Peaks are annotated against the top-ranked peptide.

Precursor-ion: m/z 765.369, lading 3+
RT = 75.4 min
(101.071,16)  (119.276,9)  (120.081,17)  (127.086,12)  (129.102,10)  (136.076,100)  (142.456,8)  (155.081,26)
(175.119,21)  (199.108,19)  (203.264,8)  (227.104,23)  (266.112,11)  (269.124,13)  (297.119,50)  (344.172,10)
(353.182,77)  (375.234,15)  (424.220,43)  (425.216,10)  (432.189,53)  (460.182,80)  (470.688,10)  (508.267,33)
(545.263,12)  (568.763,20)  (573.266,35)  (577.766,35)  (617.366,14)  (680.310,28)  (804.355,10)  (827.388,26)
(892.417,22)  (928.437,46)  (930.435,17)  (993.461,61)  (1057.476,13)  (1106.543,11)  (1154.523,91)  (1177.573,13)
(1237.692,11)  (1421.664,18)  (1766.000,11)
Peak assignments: 175.119 -> y1, 508.267 -> y3, 680.310 -> y5, 827.388 -> y6, 928.437 -> y7, 1057.476 -> y8, 1154.523 -> y9, 577.766 -> y9(2+), 1421.664 -> y12, 297.119 -> b3, 460.182 -> b4, 573.266 -> b5, 930.435 -> b9, 344.172 -> y2-NH3, 568.763 -> y9-H2O(2+), 269.124 -> a3, 432.189 -> a4, 127.086 -> int GP-CO, 155.081 -> int GP, 199.108 -> int PE-CO, 227.104 -> int PE, 101.071 -> Q immonium, 120.081 -> F immonium, 136.076 -> Y immonium
Sequence: (pyro)-QNAYIATQGPLPETFGDFWR
Estimated confidence: very high
Modifications: cyclisation to pyroglutamate on the N-terminus
Molecular formula: C107H148N26O31
Bond coverage: 12 of 19
Measured neutral mass: 2293.085 Da
Stretches of unproven order: Q1-A3, A6-Q8, P10-L11, G16-D17, F18-W19

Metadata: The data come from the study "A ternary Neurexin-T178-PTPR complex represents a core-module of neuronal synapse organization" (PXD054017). Organisms in this study: Mus musculus and Rattus norvegicus. Multi-epitope affinity purifications with many antibodies against synaptic proteins, using solubilized mouse brain membranes, were analysed by label-free MS to map trans-synaptic protein networks; IgG and target-knockout APs serve as negative controls. Knockdown of the tetraspanin T178B in cultured neurons tested its role in the Neurexin-T178-PTPR core module. Digested with trypsin.